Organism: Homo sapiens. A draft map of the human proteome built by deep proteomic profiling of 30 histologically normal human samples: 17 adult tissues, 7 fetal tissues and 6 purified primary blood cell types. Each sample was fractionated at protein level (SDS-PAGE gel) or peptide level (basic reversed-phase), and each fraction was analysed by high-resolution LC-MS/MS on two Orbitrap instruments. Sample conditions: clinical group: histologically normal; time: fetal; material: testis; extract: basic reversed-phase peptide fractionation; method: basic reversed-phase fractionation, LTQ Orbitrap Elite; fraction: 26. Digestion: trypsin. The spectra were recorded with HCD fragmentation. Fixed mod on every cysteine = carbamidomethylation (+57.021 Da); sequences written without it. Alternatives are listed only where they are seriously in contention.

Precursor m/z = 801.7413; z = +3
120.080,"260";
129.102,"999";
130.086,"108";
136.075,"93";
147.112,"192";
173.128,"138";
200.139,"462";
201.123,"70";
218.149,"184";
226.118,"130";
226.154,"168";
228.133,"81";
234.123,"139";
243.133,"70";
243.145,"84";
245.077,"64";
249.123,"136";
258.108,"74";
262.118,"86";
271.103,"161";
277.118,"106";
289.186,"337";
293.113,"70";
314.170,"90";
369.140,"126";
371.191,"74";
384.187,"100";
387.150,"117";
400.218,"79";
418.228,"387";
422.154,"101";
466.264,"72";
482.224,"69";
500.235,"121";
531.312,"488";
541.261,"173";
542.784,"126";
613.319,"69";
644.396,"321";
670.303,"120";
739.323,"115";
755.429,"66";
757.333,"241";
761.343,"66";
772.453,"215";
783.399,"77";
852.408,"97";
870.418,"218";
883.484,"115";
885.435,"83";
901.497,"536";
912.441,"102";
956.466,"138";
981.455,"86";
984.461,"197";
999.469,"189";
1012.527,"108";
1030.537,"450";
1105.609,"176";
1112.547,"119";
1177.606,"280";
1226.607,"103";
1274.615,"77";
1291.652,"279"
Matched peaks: 129.10 = y1-H2O; 901.50 = y8; 531.31 = y5; 200.14 = y2-H2O; 1030.54 = y9; 418.23 = y4; 289.19 = y3; 644.40 = y6; 1177.61 = y10; 1291.65 = y11; 120.08 = Imm-F; 772.45 = y7; 147.11 = y1; 999.47 = b9; 218.15 = y2; 541.26 = int. PKEAD; 226.15 = int. KP; 234.12 = int. NF-CO; 249.12 = int. FE-CO; 226.12 = b2-NH3; 369.14 = int. EEQ-H2O; 500.24 = b9++; 670.30 = int. PKEADE; 1112.55 = b10; 387.15 = int. EEQ; 883.48 = y8-H2O; 1012.53 = y9-H2O; 130.09 = y1-NH3; 277.12 = int. FE; 1226.61 = b11; 912.44 = b8; 314.17 = int. LEA; 262.12 = int. NF; 981.46 = b9-H2O; 243.15 = b2; 228.13 = int. LN; 400.22 = y4-H2O; 1274.62 = y11-NH3; 783.40 = b7; 258.11 = int. EQ; 371.19 = int. EQI; 201.12 = y2-NH3; 243.13 = int. LE; 755.43 = y7-NH3; 245.08 = int. DE
Suggested sequence: (+43.01)-AKPKEADESLNFEEQILEAAK
Probability: 0.99
Modifications: carbamylation on the N-terminus
Formula: C104H167N27O38
Calculated mass: 2402.1965 Da
Matched intensity: 79%
Bonds covered: 15 of 20
From protein: Talin-1 (TLN1, Q9Y490)
Residues: 2330-2350
Protein's organism: Homo sapiens